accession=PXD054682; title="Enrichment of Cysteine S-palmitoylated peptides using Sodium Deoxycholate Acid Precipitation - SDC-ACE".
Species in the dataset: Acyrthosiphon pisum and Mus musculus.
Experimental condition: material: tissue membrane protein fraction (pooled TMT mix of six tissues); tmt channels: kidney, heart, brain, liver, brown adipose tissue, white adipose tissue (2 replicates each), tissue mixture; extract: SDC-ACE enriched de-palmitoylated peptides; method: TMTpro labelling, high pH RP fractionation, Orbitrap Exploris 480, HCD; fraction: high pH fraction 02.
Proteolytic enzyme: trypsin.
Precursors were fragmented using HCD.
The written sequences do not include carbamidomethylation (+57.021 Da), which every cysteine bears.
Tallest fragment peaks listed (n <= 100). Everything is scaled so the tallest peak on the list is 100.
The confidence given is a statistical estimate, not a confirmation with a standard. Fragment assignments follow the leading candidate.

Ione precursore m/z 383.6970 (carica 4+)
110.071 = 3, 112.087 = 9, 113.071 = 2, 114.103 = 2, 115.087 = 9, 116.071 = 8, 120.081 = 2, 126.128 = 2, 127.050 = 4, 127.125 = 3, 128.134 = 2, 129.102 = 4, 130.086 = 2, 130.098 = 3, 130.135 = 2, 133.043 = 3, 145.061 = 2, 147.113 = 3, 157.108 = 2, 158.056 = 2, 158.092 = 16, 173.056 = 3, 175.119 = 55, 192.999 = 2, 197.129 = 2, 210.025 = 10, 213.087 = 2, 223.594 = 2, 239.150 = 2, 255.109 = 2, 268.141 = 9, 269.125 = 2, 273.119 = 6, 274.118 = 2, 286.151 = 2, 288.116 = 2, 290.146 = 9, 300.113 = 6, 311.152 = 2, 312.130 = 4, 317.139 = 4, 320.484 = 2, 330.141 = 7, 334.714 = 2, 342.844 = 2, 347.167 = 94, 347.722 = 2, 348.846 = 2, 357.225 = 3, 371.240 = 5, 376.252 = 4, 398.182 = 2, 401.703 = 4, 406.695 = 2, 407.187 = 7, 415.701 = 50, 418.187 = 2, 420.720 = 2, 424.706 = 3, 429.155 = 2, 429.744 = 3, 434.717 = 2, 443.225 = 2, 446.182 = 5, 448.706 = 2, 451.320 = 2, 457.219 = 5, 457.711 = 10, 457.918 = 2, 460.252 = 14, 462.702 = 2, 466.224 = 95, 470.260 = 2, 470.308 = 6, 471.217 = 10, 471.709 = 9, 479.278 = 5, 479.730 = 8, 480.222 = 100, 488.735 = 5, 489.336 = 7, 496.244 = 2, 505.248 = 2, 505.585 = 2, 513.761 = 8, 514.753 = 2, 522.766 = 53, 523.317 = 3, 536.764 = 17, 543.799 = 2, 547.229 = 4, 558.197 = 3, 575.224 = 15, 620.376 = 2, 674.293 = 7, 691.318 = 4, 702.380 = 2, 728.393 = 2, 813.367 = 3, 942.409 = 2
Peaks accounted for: y1 +R at 175.119; y2 +D at 290.146; y3 +G at 347.167; y4 +L at 460.252; y6 +EI at 702.380; y7²⁺ +R at 429.744; y8²⁺ +V at 479.278; y9²⁺ +E at 543.799; y11³⁺ +RE at 457.918; b2 +CR at 317.139; b3 +E at 446.182; b3²⁺ at 223.594; b4 +E at 575.224; b4²⁺ at 288.116; b5 +V at 674.293; b6²⁺ +R at 415.701; b7²⁺ +E at 480.222; b7³⁺ at 320.484; b8²⁺ +I at 536.764; y1-H2O at 157.108; y1-NH3 at 158.092; y2-NH3 at 273.119; y3-NH3 at 330.141; y4-NH3 at 443.225; b2-NH3 at 300.113; b3-NH3 at 429.155; b4-NH3 at 558.197; b6-NH3 at 813.367; b6-H2O²⁺ at 406.695; b6-NH3²⁺ at 407.187; b7-NH3 at 942.409; b7-H2O²⁺ at 471.217; b7-NH3²⁺ at 471.709; a1 at 133.043; a3 at 418.187; a4 at 547.229; internal GD-CO at 145.061; internal GD at 173.056; internal RE-H2O at 268.141; internal RE at 286.151; R-NH3 immonium at 112.087
Leading candidate: CREEVREILGDR (99%)
Modifications: only the fixed ones | Elemental formula: C61H106N22O22S | Share of listed intensity explained: 59% | Cleavages seen: 11 of 11 | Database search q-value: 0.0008 | Protein match: Cytochrome P450 4B1 (Cyp4b1, Q64462) | Protein positions: 341-352 | Precursor neutral mass: 1530.759 Da | Order taken from the database: none